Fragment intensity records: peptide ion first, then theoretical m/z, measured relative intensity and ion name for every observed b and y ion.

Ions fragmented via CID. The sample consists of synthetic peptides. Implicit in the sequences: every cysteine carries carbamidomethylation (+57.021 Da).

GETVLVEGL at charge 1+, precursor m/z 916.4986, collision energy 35
288.119	1	b3
318.166	1	y3
387.187	4	b4
417.234	7	y4
500.271	22	b5
530.318	17	y5
599.340	91	b6
629.387	22	y6
728.383	100	b7
730.435	10	y7
785.404	96	b8

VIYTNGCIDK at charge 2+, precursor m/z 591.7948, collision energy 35
213.160	14	b2
262.140	3	y2
296.642	1	y5^2
353.663	1	y6^2
375.224	2	y3
376.223	5	b3
404.187	1	y7^2
477.271	12	b4
485.719	30	y8^2
535.254	2	y4
542.261	3	y9^2
592.276	1	y5
648.335	1	b6
706.319	13	y6
807.367	22	y7
808.366	6	b7
921.450	3	b8
970.430	100	y8
1036.477	3	b9
1083.514	1	y9

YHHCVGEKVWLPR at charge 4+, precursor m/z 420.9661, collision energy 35
175.119	4	y1
193.132	1	y3^2
200.078	1	b4^3
219.598	4	b3^2
233.101	1	b5^3
272.172	36	y2
295.122	1	b7^3
299.613	13	b4^2
301.130	18	b2
309.852	1	y7^3
328.859	1	y8^3
335.705	59	y5^2
337.820	1	b8^3
349.147	26	b5^2
361.882	13	y9^3
370.843	21	b9^3
377.658	4	b6^2
385.256	26	y3
399.753	11	y6^2
415.225	22	y10^3
432.870	6	b10^3
438.188	18	b3
442.179	3	b7^2
464.274	2	y7^2
470.564	9	b11^3
492.785	84	y8^2
502.915	1	b12^3
506.598	100	y12^3
542.319	24	y9^2
555.761	6	b9^2
571.335	40	y4
598.219	7	b4
622.334	15	y10^2
648.801	4	b10^2
670.404	10	y5
690.864	4	y11^2
697.287	2	b5
705.343	2	b11^2
754.309	1	b6
798.498	2	y6
883.352	5	b7
984.562	1	y8
1011.447	1	b8
1110.515	1	b9

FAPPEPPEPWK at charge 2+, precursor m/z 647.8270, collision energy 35
219.113	1	b2
316.166	1	b3
328.674	1	y5^2
377.200	1	y6^2
413.218	1	b4
430.245	1	y3
490.248	1	y8^2
538.774	100	y9^2
542.261	1	b5
559.287	1	y4
574.293	1	y10^2
639.314	1	b6
656.340	1	y5
736.366	1	b7
753.393	2	y6
865.409	1	b8
882.436	1	y7
962.462	1	b9
979.488	2	y8
1076.541	2	y9
1147.578	1	y10
1148.541	1	b10

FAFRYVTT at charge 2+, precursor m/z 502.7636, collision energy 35
219.113	15	b2
221.113	34	y2
261.645	1	b4^2
320.177	1	y5^2
320.182	1	y3
343.176	1	b5^2
366.181	2	b3
392.711	7	b6^2
393.711	3	y6^2
429.229	35	y7^2
443.235	58	b7^2
483.245	3	y4
522.282	7	b4
639.346	6	y5
685.346	6	b5
784.414	100	b6
786.414	42	y6
857.452	3	y7
885.462	50	b7

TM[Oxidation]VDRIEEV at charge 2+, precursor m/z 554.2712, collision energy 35
247.129	5	y2
249.090	10	b2
310.147	1	b5^2
323.182	1	y5^2
348.159	4	b3
366.689	1	b6^2
376.171	2	y3
430.230	2	y7^2
431.210	8	b7^2
463.186	2	b4
489.255	2	y4
495.732	100	b8^2
503.747	2	y8^2
619.287	4	b5
645.357	3	y5
732.371	12	b6
760.384	9	y6
859.452	28	y7
861.413	34	b7
990.456	9	b8
1006.487	1	y8

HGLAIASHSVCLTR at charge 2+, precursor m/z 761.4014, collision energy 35
276.167	2	y2
308.172	13	b3
379.209	21	b4
389.251	3	y3
394.214	1	b8^2
436.724	2	y7^2
437.730	1	b9^2
480.240	1	y8^2
487.264	1	b10^2
492.293	26	b5
549.281	13	y4
563.330	21	b6
567.280	15	b11^2
572.301	3	y10^2
607.819	3	y11^2
623.822	2	b12^2
648.350	12	y5
650.362	13	b7
664.361	29	y12^2
674.346	3	b13^2
692.872	50	y13^2
735.382	29	y6
787.421	8	b8
872.441	36	y7
874.453	7	b9
959.473	63	y8
973.521	6	b10
1030.510	100	y9
1133.552	2	b11
1143.594	41	y10
1214.631	36	y11
1246.636	5	b12
1327.715	16	y12
1347.684	6	b13
1384.737	6	y13

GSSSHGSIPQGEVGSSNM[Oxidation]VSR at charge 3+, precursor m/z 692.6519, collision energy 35
262.151	6	y2
311.652	1	y5^2
319.125	1	b4
355.169	1	y6^2
361.219	5	y3
398.685	3	y7^2
405.691	1	b9^2
427.195	5	y8^2
456.184	1	b5
469.720	4	b10^2
476.729	11	y9^2
498.231	3	b11^2
508.255	4	y4
513.205	1	b6
541.251	2	y10^2
562.752	42	b12^2
569.761	5	y11^2
600.237	2	b7
612.286	100	b13^2
622.298	18	y5
633.791	1	y12^2
640.797	41	b14^2
682.317	40	y13^2
684.313	13	b15^2
709.330	23	y6
713.321	34	b8
727.829	13	b16^2
738.859	2	y14^2
782.375	1	y15^2
784.850	5	b17^2
796.362	23	y7
810.886	1	y16^2
853.383	79	y8
858.368	12	b18^2
879.415	1	y17^2
907.902	30	b19^2
922.931	1	y18^2
938.433	8	b10
951.418	15	b20^2
952.452	18	y9
966.447	1	y19^2
995.454	1	b11
1081.494	1	y10
1124.497	10	b12
1138.516	3	y11
1223.565	5	b13
1266.574	1	y12
1280.587	1	b14
1363.627	1	y13
1367.619	1	b15
1454.651	1	b16

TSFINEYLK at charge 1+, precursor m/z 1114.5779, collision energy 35
336.155	4	b3
423.260	59	y3
449.239	9	b4
552.303	47	y4
563.282	8	b5
666.346	100	y5
692.325	46	b6
779.430	51	y6
855.388	61	b7
926.498	73	y7
968.472	63	b8
1013.530	13	y8